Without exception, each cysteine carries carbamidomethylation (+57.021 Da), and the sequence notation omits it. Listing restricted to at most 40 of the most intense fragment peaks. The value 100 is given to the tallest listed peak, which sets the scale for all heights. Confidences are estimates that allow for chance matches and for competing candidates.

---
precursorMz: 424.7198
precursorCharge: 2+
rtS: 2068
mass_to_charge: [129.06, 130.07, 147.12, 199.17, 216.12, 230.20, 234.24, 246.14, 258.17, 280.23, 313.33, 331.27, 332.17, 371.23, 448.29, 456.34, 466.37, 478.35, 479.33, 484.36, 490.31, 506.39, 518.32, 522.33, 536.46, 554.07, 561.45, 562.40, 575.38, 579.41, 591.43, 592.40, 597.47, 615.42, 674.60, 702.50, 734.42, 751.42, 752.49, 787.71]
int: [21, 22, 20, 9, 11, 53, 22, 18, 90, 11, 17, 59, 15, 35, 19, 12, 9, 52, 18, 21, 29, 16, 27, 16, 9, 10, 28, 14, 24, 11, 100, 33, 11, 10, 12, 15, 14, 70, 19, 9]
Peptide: PCIFPSK
Est. probability: 99%
Other contenders: -
Mods: only the fixed ones; Formula: C39H61N9O10S; Matched intensity: 66%; Bond coverage: 6 of 6; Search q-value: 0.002; Taxon: Sus scrofa; Residues the ladder does not order: none
Peak identities:
  147.12 y1
  234.24 y2
  331.27 y3
  478.35 y4
  591.43 y5
  751.42 y6
  258.17 b2
  371.23 b3
  518.32 b4
  615.42 b5
  702.50 b6
  734.42 y6-NH3
  230.20 a2
  490.31 a4
  479.33 y4+i
  592.40 y5+i
  752.49 y6+i

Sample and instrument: Origin (species): Sus scrofa domesticus. Peptides were produced with trypsin as the protease. Instrument = LTQ Orbitrap Velos; fragmentation = CID. Fragments were measured at unit resolution, so match them within 0.5 m/z.